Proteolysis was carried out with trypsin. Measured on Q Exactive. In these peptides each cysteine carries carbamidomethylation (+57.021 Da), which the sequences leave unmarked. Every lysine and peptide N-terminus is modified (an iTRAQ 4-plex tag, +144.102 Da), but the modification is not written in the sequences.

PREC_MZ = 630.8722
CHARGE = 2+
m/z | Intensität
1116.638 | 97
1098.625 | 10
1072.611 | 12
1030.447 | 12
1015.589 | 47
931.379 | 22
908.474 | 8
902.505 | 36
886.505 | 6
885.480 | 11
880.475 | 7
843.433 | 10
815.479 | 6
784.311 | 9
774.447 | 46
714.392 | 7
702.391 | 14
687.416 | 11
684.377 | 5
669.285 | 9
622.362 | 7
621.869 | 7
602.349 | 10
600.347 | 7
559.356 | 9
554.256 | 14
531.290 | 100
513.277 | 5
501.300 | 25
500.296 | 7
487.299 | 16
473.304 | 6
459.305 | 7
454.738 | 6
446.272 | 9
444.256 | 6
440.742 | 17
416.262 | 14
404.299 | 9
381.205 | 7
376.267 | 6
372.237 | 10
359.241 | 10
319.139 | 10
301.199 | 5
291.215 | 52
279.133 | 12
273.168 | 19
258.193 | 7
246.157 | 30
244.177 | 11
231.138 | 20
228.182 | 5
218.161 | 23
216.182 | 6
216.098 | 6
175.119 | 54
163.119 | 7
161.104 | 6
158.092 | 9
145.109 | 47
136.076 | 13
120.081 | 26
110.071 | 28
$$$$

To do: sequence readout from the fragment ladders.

For precursor m/z 630.8722 and charge 2+: neutral mass 1259.730 Da.

y series, C-terminal residue first, counted from water plus a proton (19.018):
y1 175.119: +156.101 = R
y? 446.272: +271.153 = a gap, left open
y? 559.356: +113.084 = L/I
y? 687.416: +128.060 = Q
y? 774.447: +87.031 = S
y? 902.505: +128.058 = Q
y? 1015.589: +113.084 = L/I
Going from the last y ion to the whole peptide (MH+): 245.15 = T with the terminal +144.10

b series, reading in from the N-terminus, initial value a proton (1.007):
b1 246.157: +245.150 = T with the terminal +144.10
b2 359.241: +113.084 = L/I
b3 487.299: +128.058 = Q
b5 702.391: +215.092 = a gap that fits N + T, or Q + S (order open)
b6 815.479: +113.088 = L/I
b7 886.505: +71.026 = A
The whole peptide (MH+ - H2O) lies 356.22 above the last b ion, matching a gap, left open

From b 886.505, y 175.119 and the neutral mass: 200.12 = a gap that fits L/I + S, or T + V (order open)

These steps get as far as TLQSQLA[200.12 Da]R, leaving the gaps open. L = Leu or Ile.

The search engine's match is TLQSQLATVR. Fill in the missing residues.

200.12: TV, 200.116 by calculation
Calculated mass 1259.732 Da; observed 1259.730 Da.

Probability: 0.99
Explained peaks:
  145.109 tag ion
  158.092 y1-NH3
  175.119 y1
  218.161 a1
  246.157 b1
  359.241 b2
  446.272 y4
  459.305 a3
  487.299 b3
  559.356 y5
  621.869 precursor-H2O 2+
  622.362 precursor-NH3 2+
  684.377 b5-H2O
  687.416 y6
  702.391 b5
  774.447 y7
  815.479 b6
  885.480 y8-NH3
  886.505 b7
  902.505 y8
  1015.589 y9